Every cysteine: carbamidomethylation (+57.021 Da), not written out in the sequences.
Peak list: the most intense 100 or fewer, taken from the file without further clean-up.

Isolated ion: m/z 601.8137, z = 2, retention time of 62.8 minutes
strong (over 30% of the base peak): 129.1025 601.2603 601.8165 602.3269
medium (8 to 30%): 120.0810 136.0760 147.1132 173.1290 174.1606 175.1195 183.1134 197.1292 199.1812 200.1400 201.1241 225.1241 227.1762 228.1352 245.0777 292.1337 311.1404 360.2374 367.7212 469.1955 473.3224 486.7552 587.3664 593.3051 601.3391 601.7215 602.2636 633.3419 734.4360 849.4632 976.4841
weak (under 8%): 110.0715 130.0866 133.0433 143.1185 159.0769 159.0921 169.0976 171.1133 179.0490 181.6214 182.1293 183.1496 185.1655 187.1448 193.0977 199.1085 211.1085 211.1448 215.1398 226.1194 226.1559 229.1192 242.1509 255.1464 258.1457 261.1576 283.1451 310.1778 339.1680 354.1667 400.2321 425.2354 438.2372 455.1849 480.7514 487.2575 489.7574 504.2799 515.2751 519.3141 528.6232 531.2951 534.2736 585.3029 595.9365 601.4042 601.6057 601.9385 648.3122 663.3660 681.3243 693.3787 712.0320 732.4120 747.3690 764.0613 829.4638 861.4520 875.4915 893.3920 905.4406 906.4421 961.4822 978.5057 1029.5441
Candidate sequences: {"(-17.03)-QIEDFNIGKR": "near certain, 99%"}
Modifications: cyclisation to pyroglutamate on the N-terminus
Intensity explained: 26%
Organism: Cricetulus griseus
Observed mass: 1201.613 Da
Assigned peaks:
ion	m/z
Imm-F	120.0810
y1	175.1195
a2	197.1292
b2	225.1241
b3	354.1667
y3	360.2374
y6²⁺	367.7212
y7²⁺	425.2354
b4	469.1955
y4	473.3224
y8-H2O²⁺	480.7514
y8²⁺	489.7574
y5	587.3664
prec-NH3²⁺	593.3051
prec²⁺	601.8165
y6	734.4360
y7	849.4632
y8-NH3	961.4822
y8	978.5057

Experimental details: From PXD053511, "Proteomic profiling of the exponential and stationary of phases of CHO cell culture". Organism(s): Cricetulus griseus. Recorded for this sample: strain: CHO-K1GS (non-antibody producing); material: cell pellet; medium: CD FortiCHO with 4 mM L-glutamine; treatment: cycloheximide before harvest; dose: 100 µg/ml for 5 min; time: 96 h (exponential phase). Peptides were produced with trypsin as the protease. The peptide ions were fragmented by HCD; the mass spectrometer was Orbitrap Eclipse.